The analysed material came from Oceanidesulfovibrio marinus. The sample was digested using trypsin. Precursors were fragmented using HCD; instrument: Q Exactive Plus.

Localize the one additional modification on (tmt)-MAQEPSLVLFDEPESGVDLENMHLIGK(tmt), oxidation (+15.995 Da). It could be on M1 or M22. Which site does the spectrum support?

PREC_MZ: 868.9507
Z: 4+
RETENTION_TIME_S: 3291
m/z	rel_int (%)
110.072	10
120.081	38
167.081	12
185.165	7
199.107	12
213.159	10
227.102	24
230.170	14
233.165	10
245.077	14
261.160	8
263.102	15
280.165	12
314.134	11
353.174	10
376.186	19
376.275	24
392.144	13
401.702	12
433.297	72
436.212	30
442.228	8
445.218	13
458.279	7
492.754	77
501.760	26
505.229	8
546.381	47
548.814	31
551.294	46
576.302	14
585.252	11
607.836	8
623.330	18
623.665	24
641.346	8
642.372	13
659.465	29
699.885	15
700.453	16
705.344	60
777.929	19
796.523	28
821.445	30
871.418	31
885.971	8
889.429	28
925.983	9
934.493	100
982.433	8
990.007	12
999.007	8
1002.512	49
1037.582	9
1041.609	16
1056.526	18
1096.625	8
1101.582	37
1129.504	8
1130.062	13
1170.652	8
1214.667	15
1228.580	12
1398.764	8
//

The fragment evidence, b(4) at 705.344, y(15)++ at 934.493 and b(7) at 1002.512, agrees with M1 but not with M22. M1 carries the modification: (tmt)-M(ox)AQEPSLVLFDEPESGVDLENMHLIGK(tmt).

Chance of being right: 0.99
What each peak is: 110.072: immonium H, 120.081: immonium F, 185.165: LV-CO internal, 199.107: EP-CO internal, 213.159: LV internal, 227.102: EP internal, 230.170: intact tag, 233.165: LF-CO internal, 245.077: DE internal, 261.160: LF internal, 263.102: FD internal, 314.134: EPS internal, 376.186: LFD internal, 376.275: y(1), 392.144: FDE internal, 433.297: y(2), 505.229: LFDE internal, 546.381: y(3), 576.302: b(3), 585.252: PESGVD internal, 623.330: y(15)+++, 623.665: y(15)+++ isotope, 641.346: b(4)-CH4SO, 642.372: y(9)++, 659.465: y(4), 699.885: y(10)++, 705.344: b(4), 777.929: y(12)++, 796.523: y(5), 821.445: y(13)++, 871.418: b(6)-H2O, 885.971: y(14)++, 889.429: b(6), 925.983: y(15)-NH3++, 934.493: y(15)++, 990.007: y(16)-H2O++, 999.007: y(16)++, 1002.512: b(7), 1037.582: b(8)-CH4SO, 1041.609: y(7), 1056.526: y(17)++, 1101.582: b(8), 1130.062: y(18)++, 1170.652: y(8), 1214.667: b(9), 1398.764: y(10)